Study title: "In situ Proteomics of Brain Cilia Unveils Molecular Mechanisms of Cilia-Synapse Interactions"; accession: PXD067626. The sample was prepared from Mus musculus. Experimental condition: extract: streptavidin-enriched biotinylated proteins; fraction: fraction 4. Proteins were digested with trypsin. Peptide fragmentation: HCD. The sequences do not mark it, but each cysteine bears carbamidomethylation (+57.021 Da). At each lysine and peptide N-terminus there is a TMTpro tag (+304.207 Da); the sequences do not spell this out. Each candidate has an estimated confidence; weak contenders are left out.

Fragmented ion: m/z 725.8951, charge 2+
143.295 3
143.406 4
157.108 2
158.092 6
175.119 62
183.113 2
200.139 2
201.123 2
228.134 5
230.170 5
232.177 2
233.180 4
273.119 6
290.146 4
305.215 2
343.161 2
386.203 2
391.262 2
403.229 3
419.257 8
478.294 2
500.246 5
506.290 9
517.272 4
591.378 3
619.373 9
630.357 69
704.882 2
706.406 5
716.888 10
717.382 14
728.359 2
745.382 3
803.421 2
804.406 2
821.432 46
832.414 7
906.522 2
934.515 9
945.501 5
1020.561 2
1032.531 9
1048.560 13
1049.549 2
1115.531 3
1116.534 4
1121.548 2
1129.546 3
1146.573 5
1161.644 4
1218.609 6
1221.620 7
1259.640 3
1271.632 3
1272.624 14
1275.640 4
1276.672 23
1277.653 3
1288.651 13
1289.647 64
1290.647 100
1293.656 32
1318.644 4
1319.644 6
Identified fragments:
| m/z | ion |
|---|---|
| 175.119 | y1 |
| 290.146 | y2 |
| 403.229 | y3 |
| 517.272 | y4 |
| 630.357 | y5 |
| 745.382 | y6 |
| 832.414 | y7 |
| 945.501 | y8 |
| 1032.531 | y9 |
| 419.257 | b1 |
| 506.290 | b2 |
| 619.373 | b3 |
| 706.406 | b4 |
| 821.432 | b5 |
| 934.515 | b6 |
| 1048.560 | b7 |
| 1161.644 | b8 |
| 1276.672 | b9 |
| 157.108 | y1-H2O |
| 158.092 | y1-NH3 |
| 273.119 | y2-NH3 |
| 386.203 | y3-NH3 |
| 500.246 | y4-NH3 |
| 728.359 | y6-NH3 |
| 803.421 | b5-H2O |
| 804.406 | b5-NH3 |
| 1259.640 | b9-NH3 |
| 391.262 | a1 |
| 478.294 | a2 |
| 591.378 | a3 |
| 906.522 | a6 |
| 1020.561 | a7 |
| 716.888 | parent-H2O 2+ |
| 717.382 | parent-NH3 2+ |
| 183.113 | int(SL-H2O) |
| 200.139 | int(LN-CO) |
| 201.123 | int(SL) |
| 228.134 | int(LN) |
| 343.161 | int(DLN) |
| 305.215 | whole tag |
Call: NSLSDLNIDR (99%)
Modified residues: only the fixed ones | Formula: C54[13C]7H104N16[15N]2O22 | Calculated mass: 1449.7748 Da | Share of listed intensity explained: 56% | Cleavages seen: 9 of 9 | Source protein: Rho GTPase-activating protein 35 (Arhgap35, Q91YM2) | Location: 588-597